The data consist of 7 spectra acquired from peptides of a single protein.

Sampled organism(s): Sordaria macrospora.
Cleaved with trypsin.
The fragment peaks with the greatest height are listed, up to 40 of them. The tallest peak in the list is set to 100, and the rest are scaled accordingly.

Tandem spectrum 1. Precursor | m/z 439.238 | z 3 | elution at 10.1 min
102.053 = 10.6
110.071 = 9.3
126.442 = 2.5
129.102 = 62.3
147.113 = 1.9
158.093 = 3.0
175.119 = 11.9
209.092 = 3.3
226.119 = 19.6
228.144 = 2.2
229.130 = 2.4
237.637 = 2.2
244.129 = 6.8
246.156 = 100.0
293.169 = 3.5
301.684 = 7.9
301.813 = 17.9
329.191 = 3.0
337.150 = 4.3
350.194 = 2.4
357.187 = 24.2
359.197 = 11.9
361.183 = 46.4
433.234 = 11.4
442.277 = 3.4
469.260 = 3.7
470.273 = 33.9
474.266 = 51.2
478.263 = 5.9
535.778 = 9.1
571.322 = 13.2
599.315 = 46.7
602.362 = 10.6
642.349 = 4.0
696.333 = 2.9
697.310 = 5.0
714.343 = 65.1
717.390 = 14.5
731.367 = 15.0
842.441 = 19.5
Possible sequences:
1. RAELEDKIDAR - near certain, 99%
Fragment assignments:
y1-NH3	158.093
y1	175.119
b2	228.144
y2-NH3	229.130
y4²⁺	237.637
internal-DK	244.129
y2	246.156
y5-NH3²⁺	293.169
y5²⁺	301.684
a3	329.191
y6-H2O²⁺	350.194
b3	357.187
y6²⁺	359.197
y3	361.183
parent-H2O³⁺	433.234
a4	442.277
b8-H2O²⁺	469.260
b4	470.273
y4	474.266
b8²⁺	478.263
b9²⁺	535.778
a5	571.322
b5	599.315
y5	602.362
b6-H2O	696.333
b6-NH3	697.310
b6	714.343
y6	717.390
b7	842.441

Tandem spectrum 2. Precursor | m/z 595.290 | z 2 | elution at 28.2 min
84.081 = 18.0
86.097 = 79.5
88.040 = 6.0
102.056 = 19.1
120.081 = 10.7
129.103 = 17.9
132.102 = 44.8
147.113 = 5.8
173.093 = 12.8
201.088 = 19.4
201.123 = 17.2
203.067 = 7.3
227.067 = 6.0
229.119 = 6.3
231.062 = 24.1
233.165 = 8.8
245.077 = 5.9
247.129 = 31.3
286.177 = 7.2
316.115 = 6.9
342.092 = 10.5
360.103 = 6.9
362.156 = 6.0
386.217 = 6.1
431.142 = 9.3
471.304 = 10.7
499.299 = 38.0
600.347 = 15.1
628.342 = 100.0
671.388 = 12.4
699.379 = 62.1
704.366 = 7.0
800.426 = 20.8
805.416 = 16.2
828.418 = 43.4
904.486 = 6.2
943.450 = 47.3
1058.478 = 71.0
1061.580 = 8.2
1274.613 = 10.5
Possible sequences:
1. RATGLEAEDDI - near certain, 99%
Fragment assignments:
imm L/I	86.097
imm D	88.040
imm E	102.056
y1	132.102
internal-AT	173.093
internal-EA	201.088
internal-DD-CO	203.067
internal-ED-H2O	227.067
y2-H2O	229.119
internal-DD	231.062
internal-ED	245.077
y2	247.129
internal-AED	316.115
internal-EDD-H2O	342.092
internal-EDD	360.103
y3	362.156
b4	386.217
internal-AEDD	431.142
a5	471.304
b5	499.299
a6	600.347
b6	628.342
a7	671.388
b7	699.379
a8	800.426
b8	828.418
b9	943.450
b10	1058.478

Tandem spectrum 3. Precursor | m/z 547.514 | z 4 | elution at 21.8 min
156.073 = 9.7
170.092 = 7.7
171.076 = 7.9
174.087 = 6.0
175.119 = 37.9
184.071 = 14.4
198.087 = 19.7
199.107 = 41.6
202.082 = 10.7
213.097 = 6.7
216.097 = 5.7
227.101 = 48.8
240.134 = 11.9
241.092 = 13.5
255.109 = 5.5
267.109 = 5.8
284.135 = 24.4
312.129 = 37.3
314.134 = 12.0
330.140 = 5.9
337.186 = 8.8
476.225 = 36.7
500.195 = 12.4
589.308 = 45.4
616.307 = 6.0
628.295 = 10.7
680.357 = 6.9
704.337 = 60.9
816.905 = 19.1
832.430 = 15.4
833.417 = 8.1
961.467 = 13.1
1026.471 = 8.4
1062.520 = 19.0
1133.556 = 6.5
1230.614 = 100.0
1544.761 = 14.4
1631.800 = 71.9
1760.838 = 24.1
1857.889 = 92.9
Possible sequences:
1. GGSGAPESGEKPATEKDIWDR - near certain, 99%
Fragment assignments:
a3	174.087
y1	175.119
b3-H2O	184.071
internal-SGA-H2O	198.087
internal-PE-CO	199.107
b3	202.082
internal-SGA	216.097
internal-PE	227.101
b4-H2O	241.092
b5-H2O	312.129
internal-PES	314.134
b5	330.140
y3	476.225
internal-PESGE	500.195
y4	589.308
internal-PESGEK	628.295
y5	704.337
y6	832.430
y7	961.467
y8	1062.520
y9	1133.556
y10	1230.614
y13	1544.761
y14	1631.800
y15	1760.838
y16	1857.889

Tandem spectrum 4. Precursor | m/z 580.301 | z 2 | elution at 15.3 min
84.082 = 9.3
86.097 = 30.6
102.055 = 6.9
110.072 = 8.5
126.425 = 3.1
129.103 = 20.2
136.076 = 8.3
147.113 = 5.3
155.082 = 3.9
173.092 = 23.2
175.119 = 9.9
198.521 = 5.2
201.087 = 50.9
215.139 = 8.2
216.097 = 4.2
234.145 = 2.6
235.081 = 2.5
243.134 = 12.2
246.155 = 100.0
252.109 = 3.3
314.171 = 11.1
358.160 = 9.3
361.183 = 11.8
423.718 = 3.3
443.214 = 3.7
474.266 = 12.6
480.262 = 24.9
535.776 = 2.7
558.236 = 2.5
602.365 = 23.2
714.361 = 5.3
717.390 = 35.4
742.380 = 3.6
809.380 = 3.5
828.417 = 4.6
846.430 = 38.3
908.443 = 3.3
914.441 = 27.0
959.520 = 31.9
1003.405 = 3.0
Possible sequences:
1. AELEDKIDAR - near certain, 99%
Fragment assignments:
imm K-NH3	84.082
imm L/I	86.097
imm E	102.055
a2	173.092
y1	175.119
b2	201.087
internal-EL-CO	215.139
internal-EL	243.134
y2	246.155
b3	314.171
internal-LED	358.160
y3	361.183
y7²⁺	423.718
b4	443.214
y4	474.266
y8²⁺	480.262
y9-H2O²⁺	535.776
b5	558.236
y5	602.365
y6	717.390
y7-H2O	828.417
y7	846.430
b8	914.441
y8	959.520

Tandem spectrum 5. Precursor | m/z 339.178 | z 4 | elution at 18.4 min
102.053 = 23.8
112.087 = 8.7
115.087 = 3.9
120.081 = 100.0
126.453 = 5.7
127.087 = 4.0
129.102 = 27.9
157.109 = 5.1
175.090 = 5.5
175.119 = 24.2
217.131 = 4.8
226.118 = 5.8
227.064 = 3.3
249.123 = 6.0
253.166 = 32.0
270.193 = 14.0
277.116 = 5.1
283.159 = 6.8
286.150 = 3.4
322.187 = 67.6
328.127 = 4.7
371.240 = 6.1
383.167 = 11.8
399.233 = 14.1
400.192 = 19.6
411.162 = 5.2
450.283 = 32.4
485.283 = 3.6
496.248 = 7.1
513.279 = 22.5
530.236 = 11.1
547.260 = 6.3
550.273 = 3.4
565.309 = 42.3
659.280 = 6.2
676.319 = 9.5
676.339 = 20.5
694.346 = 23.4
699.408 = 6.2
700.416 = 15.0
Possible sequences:
1. LRENFEDKFR - near certain, 99%
Fragment assignments:
imm R-NH3	112.087
imm F	120.081
b2-NH3²⁺	127.087
y1-H2O	157.109
y1	175.119
y3-NH3²⁺	217.131
internal-FE-CO	249.123
b2-NH3	253.166
b2	270.193
internal-FE	277.116
y4²⁺	283.159
internal-RE	286.150
y2	322.187
a3	371.240
b3	399.233
internal-REN	400.192
y3	450.283
a4	485.283
b4-NH3	496.248
b4	513.279
internal-RENF	547.260
y4	565.309
y5-H2O	676.339
y5	694.346

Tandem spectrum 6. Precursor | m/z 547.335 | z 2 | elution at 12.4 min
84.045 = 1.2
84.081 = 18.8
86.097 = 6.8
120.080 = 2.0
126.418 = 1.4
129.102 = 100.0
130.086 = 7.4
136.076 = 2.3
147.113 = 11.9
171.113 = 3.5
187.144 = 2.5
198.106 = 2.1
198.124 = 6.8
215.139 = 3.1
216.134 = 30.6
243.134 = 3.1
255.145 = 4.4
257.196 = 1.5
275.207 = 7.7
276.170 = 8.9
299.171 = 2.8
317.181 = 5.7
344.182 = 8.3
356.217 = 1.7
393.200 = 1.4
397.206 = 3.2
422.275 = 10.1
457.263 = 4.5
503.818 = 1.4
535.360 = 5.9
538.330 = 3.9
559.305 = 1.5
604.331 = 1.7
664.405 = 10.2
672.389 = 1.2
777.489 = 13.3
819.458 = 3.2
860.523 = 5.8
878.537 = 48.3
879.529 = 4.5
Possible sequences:
1. SKTLEIFKK - near certain, 99%
Fragment assignments:
imm E-H2O	84.045
imm K-NH3	84.081
imm L/I	86.097
imm F	120.080
y1-H2O	129.102
y1-NH3	130.086
y1	147.113
internal-TL-CO	187.144
b2-H2O	198.124
internal-TL	215.139
b2	216.134
internal-LE	243.134
y2-H2O	257.196
y2	275.207
internal-FK	276.170
b3-H2O	299.171
b3	317.181
internal-TLE	344.182
internal-LEI	356.217
y3	422.275
internal-TLEI	457.263
y8²⁺	503.818
y4	535.360
parent-H2O²⁺	538.330
b5	559.305
y5	664.405
b6	672.389
y6	777.489
b7	819.458
y7-H2O	860.523
y7	878.537

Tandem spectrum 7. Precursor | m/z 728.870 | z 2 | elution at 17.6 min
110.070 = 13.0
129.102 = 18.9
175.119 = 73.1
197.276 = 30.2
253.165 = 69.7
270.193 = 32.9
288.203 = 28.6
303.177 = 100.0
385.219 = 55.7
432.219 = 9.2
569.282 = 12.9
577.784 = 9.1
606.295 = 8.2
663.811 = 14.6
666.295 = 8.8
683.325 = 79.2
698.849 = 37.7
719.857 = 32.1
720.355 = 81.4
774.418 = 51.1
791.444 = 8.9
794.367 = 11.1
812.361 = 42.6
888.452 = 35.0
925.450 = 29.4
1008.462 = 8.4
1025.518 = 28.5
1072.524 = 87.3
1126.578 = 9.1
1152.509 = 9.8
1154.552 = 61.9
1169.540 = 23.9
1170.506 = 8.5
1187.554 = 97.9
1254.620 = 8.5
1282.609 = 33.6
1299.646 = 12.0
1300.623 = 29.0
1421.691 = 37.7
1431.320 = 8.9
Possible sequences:
1. LRDFLENHEGAR - near certain, 99%
Fragment assignments:
imm H	110.070
y1	175.119
b2-NH3	253.165
b2	270.193
y3	303.177
b3	385.219
y4	432.219
y5	569.282
b9²⁺	577.784
b10²⁺	606.295
y11-NH3²⁺	663.811
y6-NH3	666.295
y6	683.325
parent-H2O²⁺	719.857
parent-NH3²⁺	720.355
b6	774.418
y7-H2O	794.367
y7	812.361
b7	888.452
y8	925.450
b8	1025.518
y9	1072.524
b9	1154.552
y10-H2O	1169.540
y10-NH3	1170.506
y10	1187.554
a11	1254.620
b11	1282.609

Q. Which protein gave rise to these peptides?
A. GB1/RHD3-type G domain-containing protein (SEY1, A0A8S8ZF01).

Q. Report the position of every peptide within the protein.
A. RAELEDKIDAR (396-406), AELEDKIDAR (397-406), SKTLEIFKK (454-462), GGSGAPESGEKPATEKDIWDR (531-551), LRENFEDKFR (613-622), LRDFLENHEGAR (811-822), RATGLEAEDDI (851-861).

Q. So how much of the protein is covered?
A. 74 of 861 residues (9%).